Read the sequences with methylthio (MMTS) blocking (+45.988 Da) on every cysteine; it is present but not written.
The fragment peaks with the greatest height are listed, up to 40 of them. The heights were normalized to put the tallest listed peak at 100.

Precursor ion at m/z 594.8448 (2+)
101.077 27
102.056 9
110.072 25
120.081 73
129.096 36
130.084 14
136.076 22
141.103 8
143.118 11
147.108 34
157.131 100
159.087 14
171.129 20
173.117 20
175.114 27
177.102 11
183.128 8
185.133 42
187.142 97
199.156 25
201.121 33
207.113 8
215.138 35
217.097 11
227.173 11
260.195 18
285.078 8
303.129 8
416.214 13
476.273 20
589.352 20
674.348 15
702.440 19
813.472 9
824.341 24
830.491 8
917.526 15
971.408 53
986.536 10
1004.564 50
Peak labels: {"y2 +LK": 260.195, "y4 +SE": 476.273, "y5 +L": 589.352, "y6 +L": 702.440, "y7 +Q": 830.491, "y8 +S": 917.526, "y9 +S": 1004.564, "y1-NH3": 130.084, "y7-NH3": 813.472, "y9-H2O": 986.536, "a2": 157.131, "int(SSQ)": 303.129, "int(LSSQ)": 416.214}
Match: ALSSQLLSELK [confident]
Mods: none
Formula: C52H93N13O18
Calculated monoisotopic mass: 1187.6762 Da
Error: -0.9 ppm
Intensity explained: 30%
Backbone bonds with an ion: 7 of 10
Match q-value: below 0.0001
Residues whose order the peaks leave open: A1-L2, S8-E9, L10-K11

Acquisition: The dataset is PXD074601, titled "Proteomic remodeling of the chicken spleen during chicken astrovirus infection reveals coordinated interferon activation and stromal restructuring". The material is from Gallus gallus. Recorded for this sample: strain: specific-pathogen-free White Leghorn; material: spleen; time: 4 days post-infection. Proteins were cut into peptides with trypsin. Instrument used: Q Exactive.